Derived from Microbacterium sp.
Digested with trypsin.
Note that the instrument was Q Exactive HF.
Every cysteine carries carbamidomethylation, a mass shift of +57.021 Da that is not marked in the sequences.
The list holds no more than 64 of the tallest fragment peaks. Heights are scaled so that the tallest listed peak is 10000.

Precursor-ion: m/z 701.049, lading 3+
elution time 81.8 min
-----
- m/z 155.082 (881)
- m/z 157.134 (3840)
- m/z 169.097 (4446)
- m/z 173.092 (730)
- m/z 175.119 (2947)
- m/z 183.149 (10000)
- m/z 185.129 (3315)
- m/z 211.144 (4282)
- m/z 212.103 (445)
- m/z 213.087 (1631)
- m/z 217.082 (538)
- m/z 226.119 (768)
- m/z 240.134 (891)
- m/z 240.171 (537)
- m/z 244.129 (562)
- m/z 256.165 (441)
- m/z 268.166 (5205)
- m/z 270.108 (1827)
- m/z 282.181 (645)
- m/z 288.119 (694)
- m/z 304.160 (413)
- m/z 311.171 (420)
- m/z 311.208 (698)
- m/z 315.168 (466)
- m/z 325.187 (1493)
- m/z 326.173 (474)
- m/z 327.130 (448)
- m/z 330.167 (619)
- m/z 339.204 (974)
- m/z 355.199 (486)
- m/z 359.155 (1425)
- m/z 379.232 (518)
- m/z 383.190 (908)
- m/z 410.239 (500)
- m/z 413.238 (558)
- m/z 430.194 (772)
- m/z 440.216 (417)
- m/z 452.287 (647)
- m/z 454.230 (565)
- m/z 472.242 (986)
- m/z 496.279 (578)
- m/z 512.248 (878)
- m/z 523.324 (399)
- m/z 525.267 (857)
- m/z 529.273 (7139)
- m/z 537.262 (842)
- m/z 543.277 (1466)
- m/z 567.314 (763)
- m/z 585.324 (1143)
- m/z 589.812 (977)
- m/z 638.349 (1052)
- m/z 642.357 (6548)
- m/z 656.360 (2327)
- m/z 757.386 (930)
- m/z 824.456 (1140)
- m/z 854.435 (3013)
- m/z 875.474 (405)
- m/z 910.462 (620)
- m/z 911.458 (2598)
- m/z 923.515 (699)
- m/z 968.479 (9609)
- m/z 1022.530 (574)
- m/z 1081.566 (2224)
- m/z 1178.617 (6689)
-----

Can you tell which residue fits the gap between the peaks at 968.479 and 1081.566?
Gap: 113.087 | Match: leucine or isoleucine (L/I) | Residue mass: 113.084

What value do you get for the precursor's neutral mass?
2100.125 Da, i.e. (m/z − 1.00728) × 3.

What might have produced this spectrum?
ALLDTAAPAVPLGGPDLPQER
Confidence: 0.99

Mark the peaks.
int. GP (155.082), a2 (157.134), int. AP (169.097), int. TA (173.092), y1 (175.119), int. PL-CO (183.149), b2 (185.129), int. PL (211.144), int. GGP (212.103), int. PD (213.087), int. DT (217.082), int. PQ (226.119), int. AAP (240.134), int. TAA (244.129), int. PAV (268.166), int. GPD (270.108), int. DTA (288.119), y2 (304.160), int. AAPA (311.171), int. PLGG (325.187), int. PDL (326.173), int. GGPD (327.130), int. LDT (330.167), int. LPQ (339.204), int. DTAA (359.155), int. GPDL (383.190), b4 (413.238), int. DLPQ (454.230), b5-H2O (496.279), y4-NH3 (512.248), y4 (529.273), b6-H2O (567.314), b6 (585.324), y11 2+ (589.812), b7-H2O (638.349), y5 (642.357), b7 (656.360), y6 (757.386), b9 (824.456), y7 (854.435), y8 (911.458), b10 (923.515), y9 (968.479), y10 (1081.566), y11 (1178.617)

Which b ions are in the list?
b2, b4, b6, b7, b9 and b10.

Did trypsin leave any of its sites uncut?
There are none.

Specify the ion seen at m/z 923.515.
mz=923.515; ion=b10; description=the first 10 residues (ALLDTAAPAV), charge 1+

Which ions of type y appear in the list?
y1, y2, y4, y5, y6, y7, y8, y9, y10 and y11.